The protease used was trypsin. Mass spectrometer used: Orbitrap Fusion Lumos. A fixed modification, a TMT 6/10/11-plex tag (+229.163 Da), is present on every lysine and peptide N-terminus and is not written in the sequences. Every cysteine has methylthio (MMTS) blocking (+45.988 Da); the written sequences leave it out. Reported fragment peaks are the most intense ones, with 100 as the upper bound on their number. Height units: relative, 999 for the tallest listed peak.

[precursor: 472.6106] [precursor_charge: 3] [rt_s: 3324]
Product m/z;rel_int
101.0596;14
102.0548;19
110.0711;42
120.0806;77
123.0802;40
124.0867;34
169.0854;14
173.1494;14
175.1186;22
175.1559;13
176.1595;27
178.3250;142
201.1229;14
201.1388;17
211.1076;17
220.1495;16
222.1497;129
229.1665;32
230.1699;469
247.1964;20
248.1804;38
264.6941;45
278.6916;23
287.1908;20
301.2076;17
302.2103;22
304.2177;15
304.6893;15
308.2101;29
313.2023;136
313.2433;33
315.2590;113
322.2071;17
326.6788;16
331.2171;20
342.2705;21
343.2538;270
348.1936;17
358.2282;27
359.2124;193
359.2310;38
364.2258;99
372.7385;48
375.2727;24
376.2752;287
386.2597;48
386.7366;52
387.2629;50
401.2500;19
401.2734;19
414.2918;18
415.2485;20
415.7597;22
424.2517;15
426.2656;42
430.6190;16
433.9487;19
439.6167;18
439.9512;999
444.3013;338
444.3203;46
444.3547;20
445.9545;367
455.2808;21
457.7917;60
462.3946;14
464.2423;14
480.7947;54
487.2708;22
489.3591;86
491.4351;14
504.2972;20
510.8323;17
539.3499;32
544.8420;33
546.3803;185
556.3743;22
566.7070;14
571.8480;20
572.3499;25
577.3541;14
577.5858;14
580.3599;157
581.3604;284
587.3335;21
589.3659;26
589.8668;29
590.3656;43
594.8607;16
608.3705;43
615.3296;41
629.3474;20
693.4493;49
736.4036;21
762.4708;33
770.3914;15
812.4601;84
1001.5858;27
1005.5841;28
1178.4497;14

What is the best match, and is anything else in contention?
GRLS[Phospho]FGIK (prob. 0.99)

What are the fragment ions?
[(439.9512, "prec-H3PO4+++"), (230.1699, "intact tag"), (376.2752, "y1+"), (546.3803, "y3+"), (313.2023, "b4-H3PO4++"), (222.1497, "b2++"), (489.3591, "y2+"), (120.0806, "imm(F)"), (386.7366, "b5-H3PO4++"), (693.4493, "y4+"), (426.2656, "b2-NH3+"), (762.4708, "y5-H3PO4+"), (539.3499, "b3-NH3+"), (278.6916, "b3++"), (487.2708, "y6++"), (556.3743, "b3+"), (415.2485, "b6-H3PO4++"), (287.1908, "b1+")]

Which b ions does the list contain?
b1, b2 and b3.

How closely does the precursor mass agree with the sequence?
The calculated m/z comes out at 472.6107, for an error of -0.3 ppm.

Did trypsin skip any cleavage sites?
The sequence shows 1: after R2.